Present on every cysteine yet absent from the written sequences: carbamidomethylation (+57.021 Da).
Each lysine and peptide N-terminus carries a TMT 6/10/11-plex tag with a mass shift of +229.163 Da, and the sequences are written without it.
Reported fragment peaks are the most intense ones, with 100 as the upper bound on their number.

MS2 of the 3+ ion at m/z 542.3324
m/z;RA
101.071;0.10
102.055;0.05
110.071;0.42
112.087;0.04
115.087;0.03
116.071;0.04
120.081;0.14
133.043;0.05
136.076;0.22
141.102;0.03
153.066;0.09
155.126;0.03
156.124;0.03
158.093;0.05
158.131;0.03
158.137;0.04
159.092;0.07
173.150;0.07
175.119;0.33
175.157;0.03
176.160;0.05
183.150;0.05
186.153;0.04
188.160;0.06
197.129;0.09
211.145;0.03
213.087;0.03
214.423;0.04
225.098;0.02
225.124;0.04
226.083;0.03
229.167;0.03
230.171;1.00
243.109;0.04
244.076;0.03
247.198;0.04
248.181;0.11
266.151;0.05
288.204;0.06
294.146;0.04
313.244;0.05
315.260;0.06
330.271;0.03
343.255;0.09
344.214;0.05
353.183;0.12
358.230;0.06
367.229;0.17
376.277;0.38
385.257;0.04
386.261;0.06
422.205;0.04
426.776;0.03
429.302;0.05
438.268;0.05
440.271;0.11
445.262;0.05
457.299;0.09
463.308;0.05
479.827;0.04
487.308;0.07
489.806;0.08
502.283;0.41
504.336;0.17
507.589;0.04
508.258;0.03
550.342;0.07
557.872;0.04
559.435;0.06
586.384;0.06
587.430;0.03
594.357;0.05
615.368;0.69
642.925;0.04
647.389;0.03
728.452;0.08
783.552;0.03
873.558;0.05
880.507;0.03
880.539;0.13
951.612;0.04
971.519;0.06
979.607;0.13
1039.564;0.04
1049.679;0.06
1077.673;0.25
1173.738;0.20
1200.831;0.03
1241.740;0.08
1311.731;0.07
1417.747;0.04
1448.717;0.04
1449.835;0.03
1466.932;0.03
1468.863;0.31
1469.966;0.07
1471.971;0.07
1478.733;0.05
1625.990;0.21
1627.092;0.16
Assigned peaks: 175.119 is y1+, 288.204 is y2+, 385.257 is y3+, 647.389 is y5+, 587.430 is b1+, 440.271 is b3++, 489.806 is b4++, 1077.673 is b5+, 158.093 is y1-NH3+, 266.151 is y4-NH3++, 559.435 is a1+, 1049.679 is a5+, 102.055 is immonium E, 112.087 is immonium R-NH3, 136.076 is immonium Y, 230.171 is tag ion
Possible peptides:
1) KYEVVYPIR (prob. 0.90)
Chemical formula: C72[13C]8H127N15[15N]2O18; Calculated mass: 1623.9754 Da; Error: -0.0 ppm; Matched intensity: 26%; Bonds covered: 7 of 8; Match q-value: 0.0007; Protein: Disintegrin and metalloproteinase domain-containing protein 28 (ADAM28, Q9UKQ2); Species: Homo sapiens; Measured neutral mass: 1623.975 Da; Residues the ladder does not order: Y2-E3

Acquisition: The sample was taken from Homo sapiens. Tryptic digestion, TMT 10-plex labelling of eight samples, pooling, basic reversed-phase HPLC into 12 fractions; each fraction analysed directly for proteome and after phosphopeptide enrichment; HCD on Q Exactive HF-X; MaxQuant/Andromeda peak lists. The sample: strain: iPSC line with NKX2-1 GFP and SFTPC tdTomato reporters; material: iPSC-derived alveolar epithelial type 2 cells; genotype: doxycycline-inducible KRAS G12D in AAVS1; extract: whole proteome; tmt mix: doxycycline vs vehicle. The peptides result from digestion with trypsin. MS instrument: Q Exactive HF-X. Charge deconvolution was applied to those fragments whose charge was readable.